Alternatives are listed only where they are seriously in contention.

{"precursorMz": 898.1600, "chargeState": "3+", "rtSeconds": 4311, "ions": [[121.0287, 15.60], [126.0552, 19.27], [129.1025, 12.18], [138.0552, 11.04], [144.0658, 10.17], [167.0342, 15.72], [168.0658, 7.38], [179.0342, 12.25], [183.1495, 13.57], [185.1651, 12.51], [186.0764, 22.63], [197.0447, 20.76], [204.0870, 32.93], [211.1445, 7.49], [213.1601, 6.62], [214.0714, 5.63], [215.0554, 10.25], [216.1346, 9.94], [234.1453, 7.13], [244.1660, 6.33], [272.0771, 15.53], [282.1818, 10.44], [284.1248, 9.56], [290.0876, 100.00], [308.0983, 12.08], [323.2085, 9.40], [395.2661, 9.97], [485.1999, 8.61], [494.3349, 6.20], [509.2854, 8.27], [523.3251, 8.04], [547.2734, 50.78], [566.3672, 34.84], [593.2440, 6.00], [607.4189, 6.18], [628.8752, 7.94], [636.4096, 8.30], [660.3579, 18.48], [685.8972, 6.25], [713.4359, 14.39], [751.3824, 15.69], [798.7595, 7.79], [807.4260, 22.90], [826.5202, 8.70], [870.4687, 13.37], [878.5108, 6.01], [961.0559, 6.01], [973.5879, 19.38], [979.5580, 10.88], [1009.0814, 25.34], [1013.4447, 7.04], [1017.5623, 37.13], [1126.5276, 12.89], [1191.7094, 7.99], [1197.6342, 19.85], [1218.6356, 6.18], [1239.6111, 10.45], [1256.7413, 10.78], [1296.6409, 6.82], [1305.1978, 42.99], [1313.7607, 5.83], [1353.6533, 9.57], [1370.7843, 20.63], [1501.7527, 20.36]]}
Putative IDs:
  IVPIAIQLNQTPGESNPIFLPTDSK, 0.90
Modifications: none
Chemical formula: C122H198N30O38
Theoretical neutral mass: 2691.4483 Da
Precursor mass error: +3.7 ppm
Explained intensity: 31%
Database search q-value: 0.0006
Taxon: Mus musculus
Residues whose order the peaks leave open: I1-V2, P3-A5, Q7-T11, P12-E14, S15-N16, P17-I18, P21-D23, S24-K25
Assigned peaks:
  129.10 y1-18
  185.17 a2
  213.16 b2
  216.13 y2-18
  234.15 y2
  282.18 internal PIA
  284.12 internal PGE
  395.27 internal PIAI
  485.20 internal PGESN
  494.33 b5
  509.29 y9(2+)
  523.33 internal PIAIQ
  547.27 y5
  607.42 b6
  636.41 internal PIAIQL
  660.36 y6
  751.38 y14(2+)
  807.43 y7
  1017.56 y9
  1191.71 b11
  1218.64 y11
  1501.75 y14

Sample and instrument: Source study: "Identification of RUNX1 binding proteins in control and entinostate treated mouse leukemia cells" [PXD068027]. In terms of species, the sample is from Mus musculus. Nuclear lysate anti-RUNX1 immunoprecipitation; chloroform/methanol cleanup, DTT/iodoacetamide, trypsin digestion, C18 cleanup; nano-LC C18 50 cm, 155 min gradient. Conditions of this sample: strain: CM+ leukemia cells (Cbfb+/56M, Mx1-Cre+), mixed C57BL/6;129S background; material: leukemia cells, nuclear lysate; health: acute myeloid leukemia; treatment: entinostat; time: 24 h; extract: anti-RUNX1 immunoprecipitation. Cleaved with trypsin. The instrument was Orbitrap Fusion Lumos, and the fragmentation method was HCD.